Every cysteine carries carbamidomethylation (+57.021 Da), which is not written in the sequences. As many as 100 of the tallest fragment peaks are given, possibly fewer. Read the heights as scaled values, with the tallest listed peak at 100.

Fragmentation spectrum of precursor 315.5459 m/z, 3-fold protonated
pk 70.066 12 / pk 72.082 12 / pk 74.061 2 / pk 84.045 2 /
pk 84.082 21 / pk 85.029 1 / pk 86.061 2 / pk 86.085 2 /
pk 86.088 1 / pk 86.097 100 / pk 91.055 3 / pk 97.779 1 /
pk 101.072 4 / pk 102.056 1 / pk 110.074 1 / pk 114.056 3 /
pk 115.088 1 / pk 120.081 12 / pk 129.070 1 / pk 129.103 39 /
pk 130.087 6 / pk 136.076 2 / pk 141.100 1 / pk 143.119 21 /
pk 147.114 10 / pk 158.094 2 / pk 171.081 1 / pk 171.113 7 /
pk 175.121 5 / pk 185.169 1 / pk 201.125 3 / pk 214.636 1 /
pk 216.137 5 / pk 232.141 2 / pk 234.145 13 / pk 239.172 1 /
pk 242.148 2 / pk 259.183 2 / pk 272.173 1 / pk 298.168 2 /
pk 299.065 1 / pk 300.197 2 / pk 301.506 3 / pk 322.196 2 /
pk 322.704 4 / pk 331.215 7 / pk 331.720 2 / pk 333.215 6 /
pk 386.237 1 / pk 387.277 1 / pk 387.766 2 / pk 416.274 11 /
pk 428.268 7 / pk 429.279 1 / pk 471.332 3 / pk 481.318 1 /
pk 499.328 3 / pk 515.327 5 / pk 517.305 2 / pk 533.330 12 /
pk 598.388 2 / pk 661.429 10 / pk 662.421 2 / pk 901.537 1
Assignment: LGLKSLVSK
ID confidence: 0.65
Not ruled out: LGIKSLVSK (0.35)
Measured neutral mass: 943.616 Da
Identified fragments (best match): 72.08 V immonium | 74.06 y1^2+ | 84.08 K-NH3 immonium | 86.10 L/I immonium | 129.10 y1-H2O | 130.09 y1-NH3 | 143.12 a2 | 147.11 y1 | 171.11 b2 | 201.13 int. SL | 216.14 y2-H2O | 234.15 y2 | 322.70 y6-NH3^2+ | 331.22 y6^2+ | 333.22 y3 | 387.77 y7^2+ | 416.27 y8^2+ | 429.28 y4-NH3 | 471.33 a5 | 481.32 b5-H2O | 499.33 b5 | 515.33 y5-H2O | 533.33 y5 | 661.43 y6

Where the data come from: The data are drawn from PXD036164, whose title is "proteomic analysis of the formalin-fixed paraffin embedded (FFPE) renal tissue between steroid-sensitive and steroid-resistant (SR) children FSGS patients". Sample organism: Homo sapiens. Recorded for this sample: material: kidney biopsy, formalin-fixed paraffin-embedded; clinical group: focal segmental glomerulosclerosis (children). Digested with trypsin. Mass spectrometer Q Exactive HF, fragmentation HCD.